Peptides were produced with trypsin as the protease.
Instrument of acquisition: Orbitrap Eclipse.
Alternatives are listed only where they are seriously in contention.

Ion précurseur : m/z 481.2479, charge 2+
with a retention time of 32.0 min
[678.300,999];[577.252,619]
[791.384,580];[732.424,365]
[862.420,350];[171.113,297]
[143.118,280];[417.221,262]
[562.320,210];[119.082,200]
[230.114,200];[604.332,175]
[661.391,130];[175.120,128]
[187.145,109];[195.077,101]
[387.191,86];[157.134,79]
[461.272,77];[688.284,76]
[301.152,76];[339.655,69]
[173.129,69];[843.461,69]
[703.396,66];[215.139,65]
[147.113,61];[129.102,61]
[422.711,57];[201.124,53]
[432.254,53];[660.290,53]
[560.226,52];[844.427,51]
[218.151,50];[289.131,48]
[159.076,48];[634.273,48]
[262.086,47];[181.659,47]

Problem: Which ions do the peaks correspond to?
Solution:
175.120 → y1 +R
417.221 → y4 +GNA
577.252 → y5 +C(cam)
289.131 → y5^2+
678.300 → y6 +T
339.655 → y6^2+
791.384 → y7 +L
862.420 → y8 +A
171.113 → b2 +VA
560.226 → y5-NH3
660.290 → y6-H2O
387.191 → y7-H2O^2+
422.711 → y8-H2O^2+
143.118 → a2
187.145 → int. LT-CO
215.139 → int. LT
262.086 → int. TC(cam)

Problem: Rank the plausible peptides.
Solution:
- VALTC(cam)GNAR (confidence 0.99)
Another precursor seems to contribute: TQAVTSNLK (2+), giving y1 147.113, b2 230.114, b3 301.152, y4 461.272, y5 562.320, y6 661.391, y7 732.424